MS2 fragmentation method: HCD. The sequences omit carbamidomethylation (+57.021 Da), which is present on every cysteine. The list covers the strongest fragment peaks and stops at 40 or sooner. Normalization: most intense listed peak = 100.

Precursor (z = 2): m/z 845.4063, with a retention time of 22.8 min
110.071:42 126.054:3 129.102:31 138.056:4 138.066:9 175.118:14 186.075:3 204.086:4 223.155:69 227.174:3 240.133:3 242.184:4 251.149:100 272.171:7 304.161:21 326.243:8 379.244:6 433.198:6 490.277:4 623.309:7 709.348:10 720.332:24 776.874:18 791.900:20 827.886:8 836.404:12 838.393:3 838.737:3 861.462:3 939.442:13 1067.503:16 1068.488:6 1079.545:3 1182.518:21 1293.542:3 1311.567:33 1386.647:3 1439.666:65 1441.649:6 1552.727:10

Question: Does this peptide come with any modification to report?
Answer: No, none.

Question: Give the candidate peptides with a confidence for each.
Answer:
1. HLKEDQTEYLEER | 99%

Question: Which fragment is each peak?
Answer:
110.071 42 imm. H
126.054 3 unassigned
129.102 31 unassigned
138.056 4 unassigned
138.066 9 unassigned
175.118 14 y(1)
186.075 3 unassigned
204.086 4 unassigned
223.155 69 a(2)
227.174 3 unassigned
240.133 3 unassigned
242.184 4 internal-LK
251.149 100 b(2)
272.171 7 unassigned
304.161 21 y(2)
326.243 8 unassigned
379.244 6 b(3)
433.198 6 y(3)
490.277 4 b(4)-H2O
623.309 7 b(5)
709.348 10 y(5)
720.332 24 y(11)++
776.874 18 y(12)++
791.900 20 unassigned
827.886 8 unassigned
836.404 12 parent-H2O++
838.393 3 y(6)
838.737 3 unassigned
861.462 3 unassigned
939.442 13 y(7)
1067.503 16 y(8)
1068.488 6 unassigned
1079.545 3 unassigned
1182.518 21 y(9)
1293.542 3 y(10)-H2O
1311.567 33 y(10)
1386.647 3 b(11)
1439.666 65 y(11)
1441.649 6 unassigned
1552.727 10 y(12)

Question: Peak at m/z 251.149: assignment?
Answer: m/z 251.149 is assigned as b(2), that is, the first 2 residues (HL), charge 1+.

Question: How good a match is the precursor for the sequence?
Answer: The mass error is -1.5 ppm, as the calculated m/z is 845.4076.